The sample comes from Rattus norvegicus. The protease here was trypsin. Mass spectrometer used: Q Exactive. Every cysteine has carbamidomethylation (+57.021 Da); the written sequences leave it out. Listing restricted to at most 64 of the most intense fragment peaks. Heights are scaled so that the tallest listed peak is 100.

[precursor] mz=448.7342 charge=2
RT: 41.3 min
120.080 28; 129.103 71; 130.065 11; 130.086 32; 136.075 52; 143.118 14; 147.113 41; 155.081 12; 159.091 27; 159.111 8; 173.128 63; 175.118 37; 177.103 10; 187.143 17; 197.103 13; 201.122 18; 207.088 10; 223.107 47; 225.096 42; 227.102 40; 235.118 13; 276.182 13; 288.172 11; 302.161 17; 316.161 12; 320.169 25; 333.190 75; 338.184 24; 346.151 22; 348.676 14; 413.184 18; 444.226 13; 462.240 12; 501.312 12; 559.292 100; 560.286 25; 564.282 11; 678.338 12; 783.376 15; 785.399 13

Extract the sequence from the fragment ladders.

The precursor's neutral mass is 895.454 Da, given m/z 448.7342 and charge 2+.

y series, reading in from the C-terminus, initial value water plus a proton (19.018):
y1 147.113: +128.095 = K
y2 333.190: +186.077 = W
y3 462.240: +129.050 = E
y4 559.292: +97.052 = P
y6 783.376: +224.084 = maybe H + S; order not shown
Step from the last y ion to MH+: 113.09 = L/I

The b-ion series, read from the N-terminus, with a start of 1.007 (one proton):
b2 201.122: +200.115 = maybe L/I + S, or T + V; order not shown
b3 338.184: +137.062 = H
b5 564.282: +226.098 = maybe E + P; order not shown
MH+ - H2O - last b ion: 314.17 = maybe K + W; order not shown

Between the cleavages of b 201.122 and y 783.376, by the precursor mass: 87.03 = S

Sequence matched: LSHPEWK (theoretical mass 895.455 Da). The ladders do not distinguish L from I.

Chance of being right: 99%
Peak annotations:
  559.292 y4
  333.190 y2
  129.103 y1-H2O
  173.128 a2
  225.096 int. SH
  147.113 y1
  227.102 int. PE
  130.086 y1-NH3
  159.091 imm W
  320.169 b3-H2O
  338.184 b3
  413.184 int. PEW
  201.122 b2
  783.376 y6
  348.676 y5 2+
  444.226 y3-H2O
  197.103 int. SH-CO
  235.118 int. HP
  678.338 y5-H2O
  316.161 y2-NH3
  462.240 y3
  564.282 b5
  207.088 int. SH-H2O